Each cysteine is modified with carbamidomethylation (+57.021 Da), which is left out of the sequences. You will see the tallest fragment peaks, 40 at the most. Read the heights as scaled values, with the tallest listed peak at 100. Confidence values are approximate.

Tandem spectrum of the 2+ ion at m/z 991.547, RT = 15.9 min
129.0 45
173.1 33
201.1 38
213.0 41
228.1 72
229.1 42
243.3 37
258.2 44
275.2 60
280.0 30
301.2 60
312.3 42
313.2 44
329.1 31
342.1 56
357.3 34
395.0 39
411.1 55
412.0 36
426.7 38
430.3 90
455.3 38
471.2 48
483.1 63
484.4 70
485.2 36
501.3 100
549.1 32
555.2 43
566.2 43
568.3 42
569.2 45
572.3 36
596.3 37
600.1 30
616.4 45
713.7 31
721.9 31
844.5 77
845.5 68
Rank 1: GDQEAVLQAILNNLEVKK [99%]
Calculated monoisotopic mass: 1981.0844 Da; Explained intensity: 25%; Backbone bonds with an ion: 7 of 17; Precursor neutral mass: 1981.079 Da
Labelled peaks:
129.0 45 ?
173.1 33 b2
201.1 38 ?
213.0 41 ?
228.1 72 ?
229.1 42 ?
243.3 37 ?
258.2 44 ?
275.2 60 y2
280.0 30 ?
301.2 60 b3
312.3 42 ?
313.2 44 ?
329.1 31 ?
342.1 56 ?
357.3 34 ?
395.0 39 ?
411.1 55 ?
412.0 36 ?
426.7 38 ?
430.3 90 b4
455.3 38 ?
471.2 48 ?
483.1 63 ?
484.4 70 ?
485.2 36 ?
501.3 100 b5
549.1 32 ?
555.2 43 ?
566.2 43 ?
568.3 42 ?
569.2 45 ?
572.3 36 ?
596.3 37 ?
600.1 30 ?
616.4 45 y5
713.7 31 ?
721.9 31 ?
844.5 77 y7
845.5 68 ?

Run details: Cleaved with trypsin. Run on Orbitrap Fusion Lumos. Fragments were measured at unit resolution, so match them within 0.5 m/z.